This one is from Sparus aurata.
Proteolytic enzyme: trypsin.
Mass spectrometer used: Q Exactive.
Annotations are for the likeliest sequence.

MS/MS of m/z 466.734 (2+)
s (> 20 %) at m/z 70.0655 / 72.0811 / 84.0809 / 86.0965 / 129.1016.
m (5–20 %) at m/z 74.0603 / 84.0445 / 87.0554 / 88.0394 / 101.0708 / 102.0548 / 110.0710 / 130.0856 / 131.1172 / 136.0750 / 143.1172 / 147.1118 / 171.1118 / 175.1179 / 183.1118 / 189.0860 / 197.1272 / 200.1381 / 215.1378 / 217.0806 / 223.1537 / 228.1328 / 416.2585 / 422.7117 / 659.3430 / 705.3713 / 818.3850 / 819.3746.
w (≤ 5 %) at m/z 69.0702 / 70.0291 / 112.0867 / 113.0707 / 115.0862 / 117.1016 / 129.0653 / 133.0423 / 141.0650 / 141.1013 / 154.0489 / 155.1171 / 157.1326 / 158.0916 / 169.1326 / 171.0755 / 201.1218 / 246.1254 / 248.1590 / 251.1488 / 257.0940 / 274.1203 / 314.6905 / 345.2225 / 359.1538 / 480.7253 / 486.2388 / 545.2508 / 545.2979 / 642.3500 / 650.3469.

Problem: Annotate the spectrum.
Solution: 175.12 (y1), 345.22 (y3), 416.26 (y4), 545.30 (y5), 659.34 (y6), 819.37 (y7), 274.12 (b2), 158.09 (y1-NH3), 246.13 (a2), 84.04 (imm(E-H2O)), 86.10 (imm(L/I)), 87.06 (imm(N)), 102.05 (imm(E)), 112.09 (imm(R-NH3)), 133.04 (imm(C(cam)))

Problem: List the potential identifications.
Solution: LC[+57.0215]NEAGIR
Chance of being right: 0.99
Close rivals: none found

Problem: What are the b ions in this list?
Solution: b2.

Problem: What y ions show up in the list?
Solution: y1, y3, y4, y5, y6 and y7.

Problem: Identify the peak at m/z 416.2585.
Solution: The signal at m/z 416.2585 is annotated y4: the last 4 residues (AGIR), charge 1+.

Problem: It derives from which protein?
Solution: Calcium-transporting ATPase (ATP2A3, A0A671TVP8), residues 604 to 611.